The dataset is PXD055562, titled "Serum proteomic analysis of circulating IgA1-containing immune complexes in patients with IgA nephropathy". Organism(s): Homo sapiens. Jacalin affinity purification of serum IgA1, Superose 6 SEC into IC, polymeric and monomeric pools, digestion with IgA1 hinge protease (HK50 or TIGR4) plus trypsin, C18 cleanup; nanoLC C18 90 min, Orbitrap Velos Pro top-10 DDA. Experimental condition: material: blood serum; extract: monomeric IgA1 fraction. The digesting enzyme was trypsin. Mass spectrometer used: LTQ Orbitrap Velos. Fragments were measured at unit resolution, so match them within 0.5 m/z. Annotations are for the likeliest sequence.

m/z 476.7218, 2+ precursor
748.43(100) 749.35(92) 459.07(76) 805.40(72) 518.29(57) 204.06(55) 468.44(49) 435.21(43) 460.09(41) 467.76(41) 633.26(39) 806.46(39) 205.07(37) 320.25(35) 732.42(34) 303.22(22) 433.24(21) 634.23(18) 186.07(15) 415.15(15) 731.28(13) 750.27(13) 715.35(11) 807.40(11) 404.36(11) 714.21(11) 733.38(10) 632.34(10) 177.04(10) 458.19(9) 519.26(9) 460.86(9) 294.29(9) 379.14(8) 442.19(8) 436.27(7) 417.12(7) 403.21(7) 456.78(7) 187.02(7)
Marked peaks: y2 at 204.06, y4 at 404.36, y5 at 518.29, y6 at 633.26, b3 at 320.25, b4 at 435.21, y2-H2O at 186.07, b4-H2O at 417.12, b7-H2O at 731.28, p-H2O++ at 467.76, b4 isotope at 436.27, y5 isotope at 519.26, y6 isotope at 634.23
Sequence: GDFDNLSGK
Assignment confidence: 95%
Not ruled out: -
Theoretical neutral mass: 951.4298 Da
Explained intensity: 32%
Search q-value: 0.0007
Protein match: DnaJ homolog subfamily C member 28 (DNAJC28, Q9NX36)
Precursor neutral mass: 951.429 Da
Order taken from the database: G1-F3, L6-S7, G8-K9